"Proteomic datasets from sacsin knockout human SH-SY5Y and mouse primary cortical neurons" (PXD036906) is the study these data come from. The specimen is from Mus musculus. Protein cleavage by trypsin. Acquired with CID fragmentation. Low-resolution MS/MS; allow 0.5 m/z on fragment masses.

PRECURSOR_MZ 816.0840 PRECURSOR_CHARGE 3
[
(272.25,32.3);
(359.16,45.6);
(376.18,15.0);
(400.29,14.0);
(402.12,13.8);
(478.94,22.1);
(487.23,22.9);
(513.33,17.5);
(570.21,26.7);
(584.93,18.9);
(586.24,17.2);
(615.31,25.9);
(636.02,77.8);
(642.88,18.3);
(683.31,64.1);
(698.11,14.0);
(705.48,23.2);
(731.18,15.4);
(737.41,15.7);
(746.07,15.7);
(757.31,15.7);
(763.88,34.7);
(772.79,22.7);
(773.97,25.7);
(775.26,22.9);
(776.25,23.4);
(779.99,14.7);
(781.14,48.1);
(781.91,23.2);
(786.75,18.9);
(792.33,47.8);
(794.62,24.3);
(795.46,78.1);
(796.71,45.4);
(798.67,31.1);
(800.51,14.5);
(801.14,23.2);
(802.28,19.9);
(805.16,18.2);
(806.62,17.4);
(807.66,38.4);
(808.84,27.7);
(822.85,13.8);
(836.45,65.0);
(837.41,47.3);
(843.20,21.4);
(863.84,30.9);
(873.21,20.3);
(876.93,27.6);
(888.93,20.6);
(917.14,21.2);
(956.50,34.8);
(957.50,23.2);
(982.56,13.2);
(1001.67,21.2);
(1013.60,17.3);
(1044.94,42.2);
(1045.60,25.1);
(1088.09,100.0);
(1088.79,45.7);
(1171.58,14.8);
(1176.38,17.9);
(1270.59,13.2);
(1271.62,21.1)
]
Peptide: (tmt)-ATALQEISQVC(cam)QLC(cam)QQSPR, 99%
Formula: C98[13C]4H173N30[15N]O34S2; Calculated mass: 2445.2307 Da; Share of listed intensity explained: 34%; Protein match: MAU2 chromatid cohesion factor homolog (Mau2, Q9D2X5); Protein positions: 360-378
Annotated peaks: 272.25 [y2], 359.16 [y3], 402.12 [b2], 487.23 [y4], 586.24 [b4 or b9++], 615.31 [y5], 636.02 [b10++], 746.07 [y12++], 757.31 [y6-H2O], 775.26 [y6], 779.99 [b12++], 836.45 [b13++], 956.50 [b7], 957.50 [b7 isotope], 1044.94 [b16++], 1088.09 [b17++], 1171.58 [b9], 1176.38 [y9], 1270.59 [b10]